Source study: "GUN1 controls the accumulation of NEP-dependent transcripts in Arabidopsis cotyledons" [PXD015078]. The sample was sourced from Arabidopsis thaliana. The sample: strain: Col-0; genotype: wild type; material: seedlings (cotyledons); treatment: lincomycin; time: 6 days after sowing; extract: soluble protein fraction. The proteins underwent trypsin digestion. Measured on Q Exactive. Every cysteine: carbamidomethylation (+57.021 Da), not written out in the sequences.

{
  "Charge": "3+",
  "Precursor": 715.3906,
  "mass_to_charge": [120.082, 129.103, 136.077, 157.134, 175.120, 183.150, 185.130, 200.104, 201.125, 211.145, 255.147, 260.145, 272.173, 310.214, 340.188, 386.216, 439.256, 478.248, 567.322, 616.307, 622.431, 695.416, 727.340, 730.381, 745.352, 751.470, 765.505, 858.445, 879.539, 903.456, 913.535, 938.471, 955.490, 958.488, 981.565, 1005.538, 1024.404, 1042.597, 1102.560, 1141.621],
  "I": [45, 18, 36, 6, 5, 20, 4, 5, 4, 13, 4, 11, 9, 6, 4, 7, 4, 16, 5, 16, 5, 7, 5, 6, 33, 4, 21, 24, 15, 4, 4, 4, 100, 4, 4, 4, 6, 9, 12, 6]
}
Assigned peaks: {"175.120": "y1 +R", "272.173": "y2 +P", "386.216": "y3 +N", "616.307": "y5 +TE", "745.352": "y6 +E", "858.445": "y7 +I", "955.490": "y8 +P", "478.248": "y8 2+", "1102.560": "y9 +F", "185.130": "b2 +AI", "622.431": "b6", "751.470": "b7 +E", "879.539": "b8 +Q", "1042.597": "b9 +Y", "255.147": "y2-NH3", "727.340": "y6-H2O", "938.471": "y8-NH3", "157.134": "a2", "183.150": "int PL-CO", "211.145": "int PL", "310.214": "int PLV", "340.188": "int PIE", "439.256": "int PLVE", "730.381": "int PLVEQY", "120.082": "immonium F", "136.077": "immonium Y"}
Best hit: AIKPLVEQYFPIETENPR
Conf.: 0.99
Also possible: none
Molecular formula: C99H154N24O29 | Monoisotopic mass: 2143.1314 Da | Error: +8.7 ppm | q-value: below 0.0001 | Order taken from the database: A1-I2, K3-V6, T14-E15